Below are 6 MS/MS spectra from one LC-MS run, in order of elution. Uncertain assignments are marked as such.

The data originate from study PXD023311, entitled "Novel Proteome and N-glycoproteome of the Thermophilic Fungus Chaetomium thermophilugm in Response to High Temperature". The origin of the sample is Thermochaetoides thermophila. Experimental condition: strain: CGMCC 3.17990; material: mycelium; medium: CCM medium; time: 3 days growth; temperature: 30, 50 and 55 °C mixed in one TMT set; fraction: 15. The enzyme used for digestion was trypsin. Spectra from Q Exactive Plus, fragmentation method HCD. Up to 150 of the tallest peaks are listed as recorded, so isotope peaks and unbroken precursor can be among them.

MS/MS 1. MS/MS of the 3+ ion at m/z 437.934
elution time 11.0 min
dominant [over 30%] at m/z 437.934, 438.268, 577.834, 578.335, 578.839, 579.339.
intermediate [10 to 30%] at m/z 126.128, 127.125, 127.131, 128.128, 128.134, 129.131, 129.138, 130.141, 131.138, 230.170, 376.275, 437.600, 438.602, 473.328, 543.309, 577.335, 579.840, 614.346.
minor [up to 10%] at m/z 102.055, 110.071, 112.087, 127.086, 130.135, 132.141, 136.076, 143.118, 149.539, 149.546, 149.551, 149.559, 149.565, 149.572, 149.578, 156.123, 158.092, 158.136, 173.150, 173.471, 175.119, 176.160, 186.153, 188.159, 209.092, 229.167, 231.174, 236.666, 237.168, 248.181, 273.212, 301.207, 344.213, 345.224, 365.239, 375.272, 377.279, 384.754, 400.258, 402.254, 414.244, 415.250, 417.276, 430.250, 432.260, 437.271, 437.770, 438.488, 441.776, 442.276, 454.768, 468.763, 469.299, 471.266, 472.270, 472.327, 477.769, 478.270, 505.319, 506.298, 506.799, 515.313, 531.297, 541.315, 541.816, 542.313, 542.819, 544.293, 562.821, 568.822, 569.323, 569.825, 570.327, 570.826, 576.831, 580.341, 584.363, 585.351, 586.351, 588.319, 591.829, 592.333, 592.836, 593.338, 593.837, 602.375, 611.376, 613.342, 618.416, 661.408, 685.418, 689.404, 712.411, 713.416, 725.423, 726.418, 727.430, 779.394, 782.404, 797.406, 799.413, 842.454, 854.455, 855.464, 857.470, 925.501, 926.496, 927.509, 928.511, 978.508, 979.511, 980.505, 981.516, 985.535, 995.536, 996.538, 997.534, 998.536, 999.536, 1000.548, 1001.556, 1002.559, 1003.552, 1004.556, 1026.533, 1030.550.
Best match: [TMT6plex]-AEGVGRHK[TMT6plex]
Estimated confidence: 0.35
Close rivals: other - 0.65
Annotated peaks:
y1 376.28
y6²⁺ 441.78
y7²⁺ 506.30
b1 301.21
b2 430.25
b7²⁺ 468.76
a1 273.21
a2 402.25
prec-NH3³⁺ 432.26
prec³⁺ 437.93
immonium E 102.06
immonium H 110.07
immonium R-NH3 112.09
intact tag 230.17
reporter ion 126.13
reporter ion 127.13
reporter ion 127.13
reporter ion 128.13
reporter ion 128.13
reporter ion 129.13
reporter ion 129.14
reporter ion 130.14
reporter ion 130.14
reporter ion 131.14
reporter ion M+1 132.14
intact tag M+1 231.17
y1 M+1 377.28
prec³⁺ M+1 438.27
prec³⁺ M+2 438.60
y6²⁺ M+1 442.28
y7²⁺ M+1 506.80
Likely also present: [TMT6plex]-NAGAAVEPK[TMT6plex] (3+), giving b2 415.25, b3 472.27, y2 473.33, b4 543.31, b5 614.35, b6 713.42, b7 842.45

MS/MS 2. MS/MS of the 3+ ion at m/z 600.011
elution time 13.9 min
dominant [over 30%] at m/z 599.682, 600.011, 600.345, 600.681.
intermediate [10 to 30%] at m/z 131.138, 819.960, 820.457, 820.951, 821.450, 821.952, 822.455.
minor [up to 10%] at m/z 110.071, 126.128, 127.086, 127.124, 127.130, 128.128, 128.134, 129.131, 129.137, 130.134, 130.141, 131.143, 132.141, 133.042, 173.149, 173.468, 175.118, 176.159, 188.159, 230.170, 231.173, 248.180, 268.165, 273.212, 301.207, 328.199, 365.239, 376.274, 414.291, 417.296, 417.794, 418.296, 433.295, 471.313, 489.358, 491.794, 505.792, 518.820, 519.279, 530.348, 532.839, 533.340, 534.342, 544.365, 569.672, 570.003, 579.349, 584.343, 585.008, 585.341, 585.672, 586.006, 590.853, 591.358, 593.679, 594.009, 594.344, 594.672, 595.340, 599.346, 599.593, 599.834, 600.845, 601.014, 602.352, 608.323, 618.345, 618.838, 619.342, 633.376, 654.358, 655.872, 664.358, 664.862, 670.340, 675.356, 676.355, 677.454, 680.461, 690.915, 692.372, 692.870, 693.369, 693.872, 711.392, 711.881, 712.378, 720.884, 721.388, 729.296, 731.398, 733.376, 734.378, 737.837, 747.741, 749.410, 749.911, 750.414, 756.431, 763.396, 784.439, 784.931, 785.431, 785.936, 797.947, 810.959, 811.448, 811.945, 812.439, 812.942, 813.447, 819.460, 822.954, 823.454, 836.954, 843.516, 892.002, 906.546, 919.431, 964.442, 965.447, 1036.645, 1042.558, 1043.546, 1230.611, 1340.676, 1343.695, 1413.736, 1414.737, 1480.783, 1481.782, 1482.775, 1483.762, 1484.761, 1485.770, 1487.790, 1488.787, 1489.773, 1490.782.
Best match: [TMT6plex]-AIGMC[Carbamidomethyl]SDTK[TMT6plex]K[TMT6plex]
Estimated confidence: 0.90
Close rivals: none in contention
Modified residues: a TMT 6/10/11-plex tag on the N-terminus, carbamidomethylation on C5, a TMT 6/10/11-plex tag on K9 and a TMT 6/10/11-plex tag on K10; Formula: C68[13C]12H139N16[15N]3O22S2; Explained intensity: 60%; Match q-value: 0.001; Taxon: Chaetomium thermophilum
Annotated peaks:
y1 376.27
y3²⁺ 417.79
y5 1036.65
y5²⁺ 518.82
y7²⁺ 664.36
y8²⁺ 692.87
y9²⁺ 749.41
b1 301.21
b2 414.29
b3 471.31
b4 602.35
b7 964.44
b9²⁺ 711.88
y9-NH3 1480.78
b4-H2O 584.34
a1 273.21
prec-H2O³⁺ 594.01
prec³⁺ 600.01
immonium C(cam) 133.04
intact tag 230.17
reporter ion 126.13
reporter ion 127.12
reporter ion 127.13
reporter ion 128.13
reporter ion 128.13
reporter ion 129.13
reporter ion 129.14
reporter ion 130.13
reporter ion 130.14
reporter ion 131.14
reporter ion 131.14
reporter ion M+1 132.14
intact tag M+1 231.17
y3²⁺ M+1 418.30
prec-H2O³⁺ M+1 594.34
prec³⁺ M+1 600.35
prec³⁺ M+2 600.68
prec³⁺ M+3 601.01
y7²⁺ M+1 664.86
y8²⁺ M+1 693.37
y8²⁺ M+2 693.87
b9²⁺ M+1 712.38
y9²⁺ M+1 749.91
y9²⁺ M+2 750.41
b7 M+1 965.45
y9-NH3 M+1 1481.78
y9-NH3 M+2 1482.78

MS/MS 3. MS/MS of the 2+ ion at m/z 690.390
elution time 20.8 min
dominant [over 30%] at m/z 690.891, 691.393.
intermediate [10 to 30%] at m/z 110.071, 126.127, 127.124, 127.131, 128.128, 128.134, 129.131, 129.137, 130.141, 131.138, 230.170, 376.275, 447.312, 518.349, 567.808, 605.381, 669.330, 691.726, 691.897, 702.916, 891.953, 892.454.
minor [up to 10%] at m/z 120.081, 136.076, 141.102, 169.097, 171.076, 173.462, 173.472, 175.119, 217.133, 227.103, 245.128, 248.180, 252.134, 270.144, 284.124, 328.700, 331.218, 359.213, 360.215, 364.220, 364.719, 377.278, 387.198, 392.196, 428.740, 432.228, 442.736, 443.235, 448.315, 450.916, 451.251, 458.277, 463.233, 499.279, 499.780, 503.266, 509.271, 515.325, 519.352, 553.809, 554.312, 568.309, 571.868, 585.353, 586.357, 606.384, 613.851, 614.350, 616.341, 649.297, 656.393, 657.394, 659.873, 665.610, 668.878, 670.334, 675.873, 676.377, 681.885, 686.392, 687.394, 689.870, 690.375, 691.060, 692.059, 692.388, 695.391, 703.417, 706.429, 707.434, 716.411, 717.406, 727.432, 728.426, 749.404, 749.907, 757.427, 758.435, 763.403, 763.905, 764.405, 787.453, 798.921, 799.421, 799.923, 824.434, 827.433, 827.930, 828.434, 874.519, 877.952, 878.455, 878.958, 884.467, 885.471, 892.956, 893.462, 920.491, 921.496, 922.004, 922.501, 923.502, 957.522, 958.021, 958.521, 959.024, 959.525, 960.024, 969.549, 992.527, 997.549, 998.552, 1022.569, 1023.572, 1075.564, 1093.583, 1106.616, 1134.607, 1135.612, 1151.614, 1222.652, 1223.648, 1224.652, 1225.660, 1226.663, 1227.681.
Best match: [TMT6plex]-EVVEAYATIR
Estimated confidence: 0.90
Close rivals: none in contention
Modified residues: a TMT 6/10/11-plex tag on the N-terminus; Formula: C59[13C]4H103N14[15N]O19; Explained intensity: 20%; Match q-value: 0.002; Taxon: Chaetomium thermophilum
Annotated peaks:
y1 175.12
y8 922.50
b1 359.21
b2 458.28
b4 686.39
b5 757.43
b6 920.49
a1 331.22
prec-NH3²⁺ 681.89
immonium Y 136.08
intact tag 230.17
reporter ion 126.13
reporter ion 127.12
reporter ion 127.13
reporter ion 128.13
reporter ion 128.13
reporter ion 129.13
reporter ion 129.14
reporter ion 130.14
reporter ion 131.14
b1 M+1 360.22
b4 M+1 687.39
b5 M+1 758.44
y8 M+1 923.50

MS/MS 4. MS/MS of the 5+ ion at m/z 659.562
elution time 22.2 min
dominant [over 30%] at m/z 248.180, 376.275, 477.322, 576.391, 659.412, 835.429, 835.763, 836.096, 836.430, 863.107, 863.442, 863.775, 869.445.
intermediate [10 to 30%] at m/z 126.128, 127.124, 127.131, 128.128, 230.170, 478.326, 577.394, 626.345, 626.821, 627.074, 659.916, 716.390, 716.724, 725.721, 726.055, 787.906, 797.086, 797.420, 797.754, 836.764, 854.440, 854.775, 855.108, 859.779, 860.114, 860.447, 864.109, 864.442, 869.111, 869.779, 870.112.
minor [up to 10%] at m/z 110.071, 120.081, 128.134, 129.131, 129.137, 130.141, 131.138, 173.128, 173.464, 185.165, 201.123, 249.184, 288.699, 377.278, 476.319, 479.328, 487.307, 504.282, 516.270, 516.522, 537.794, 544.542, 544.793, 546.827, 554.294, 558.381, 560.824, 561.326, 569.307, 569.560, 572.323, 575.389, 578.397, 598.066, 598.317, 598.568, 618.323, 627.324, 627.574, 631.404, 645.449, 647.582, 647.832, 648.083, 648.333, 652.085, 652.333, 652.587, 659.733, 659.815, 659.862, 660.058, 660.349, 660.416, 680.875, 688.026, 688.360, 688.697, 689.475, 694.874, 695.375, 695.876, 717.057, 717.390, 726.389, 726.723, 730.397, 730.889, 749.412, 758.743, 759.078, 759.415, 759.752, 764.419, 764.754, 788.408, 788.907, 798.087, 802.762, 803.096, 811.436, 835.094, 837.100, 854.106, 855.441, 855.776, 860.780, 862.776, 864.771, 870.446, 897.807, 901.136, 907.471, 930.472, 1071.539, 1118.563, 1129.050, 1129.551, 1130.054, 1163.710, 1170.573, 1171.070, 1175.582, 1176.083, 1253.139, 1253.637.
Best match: no peptide assigned

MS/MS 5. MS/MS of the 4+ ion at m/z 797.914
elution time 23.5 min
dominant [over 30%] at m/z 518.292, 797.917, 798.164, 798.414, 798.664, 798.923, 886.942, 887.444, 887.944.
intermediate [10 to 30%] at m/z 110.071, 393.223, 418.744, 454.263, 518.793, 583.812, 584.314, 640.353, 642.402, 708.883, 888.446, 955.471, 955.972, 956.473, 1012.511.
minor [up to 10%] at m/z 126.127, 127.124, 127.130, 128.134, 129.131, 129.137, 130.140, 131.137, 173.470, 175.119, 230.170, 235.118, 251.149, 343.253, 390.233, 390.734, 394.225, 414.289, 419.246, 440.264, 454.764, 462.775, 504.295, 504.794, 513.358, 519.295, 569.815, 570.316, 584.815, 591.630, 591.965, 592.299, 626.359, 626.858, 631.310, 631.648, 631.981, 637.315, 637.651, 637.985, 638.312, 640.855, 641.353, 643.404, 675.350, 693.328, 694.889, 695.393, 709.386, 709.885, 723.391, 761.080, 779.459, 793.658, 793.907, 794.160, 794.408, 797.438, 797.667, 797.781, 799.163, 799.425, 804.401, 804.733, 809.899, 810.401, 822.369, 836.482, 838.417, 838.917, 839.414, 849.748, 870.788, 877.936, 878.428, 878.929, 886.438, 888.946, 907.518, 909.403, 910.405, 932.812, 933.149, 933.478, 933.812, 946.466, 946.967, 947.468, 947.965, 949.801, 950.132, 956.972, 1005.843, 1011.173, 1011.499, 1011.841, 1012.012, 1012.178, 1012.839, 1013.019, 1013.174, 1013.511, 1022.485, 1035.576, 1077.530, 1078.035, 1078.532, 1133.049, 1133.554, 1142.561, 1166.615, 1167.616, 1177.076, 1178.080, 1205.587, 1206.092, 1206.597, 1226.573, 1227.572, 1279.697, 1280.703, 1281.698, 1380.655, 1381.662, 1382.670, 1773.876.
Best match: unknown

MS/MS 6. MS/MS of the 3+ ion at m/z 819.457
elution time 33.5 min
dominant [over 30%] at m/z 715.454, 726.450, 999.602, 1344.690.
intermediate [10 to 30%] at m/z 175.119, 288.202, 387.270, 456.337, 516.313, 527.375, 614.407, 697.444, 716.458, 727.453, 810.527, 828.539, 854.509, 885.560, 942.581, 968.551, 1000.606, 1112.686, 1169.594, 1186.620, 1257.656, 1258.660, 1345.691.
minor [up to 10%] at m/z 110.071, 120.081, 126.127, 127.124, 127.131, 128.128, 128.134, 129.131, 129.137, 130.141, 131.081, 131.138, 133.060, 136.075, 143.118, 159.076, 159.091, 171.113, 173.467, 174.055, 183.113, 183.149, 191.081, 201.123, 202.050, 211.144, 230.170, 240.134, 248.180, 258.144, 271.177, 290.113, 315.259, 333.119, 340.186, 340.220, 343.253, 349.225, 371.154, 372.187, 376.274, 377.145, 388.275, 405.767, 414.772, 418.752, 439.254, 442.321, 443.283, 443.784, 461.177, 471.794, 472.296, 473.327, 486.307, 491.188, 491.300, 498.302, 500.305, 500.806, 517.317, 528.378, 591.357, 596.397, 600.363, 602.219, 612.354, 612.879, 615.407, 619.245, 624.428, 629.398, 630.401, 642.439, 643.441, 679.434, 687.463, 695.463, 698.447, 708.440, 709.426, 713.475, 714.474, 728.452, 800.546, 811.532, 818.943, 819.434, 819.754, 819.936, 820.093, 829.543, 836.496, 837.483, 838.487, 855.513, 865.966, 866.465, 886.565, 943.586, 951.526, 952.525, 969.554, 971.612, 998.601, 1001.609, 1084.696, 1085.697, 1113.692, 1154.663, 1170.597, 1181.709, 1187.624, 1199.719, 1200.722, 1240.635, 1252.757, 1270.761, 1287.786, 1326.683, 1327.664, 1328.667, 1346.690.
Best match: unidentified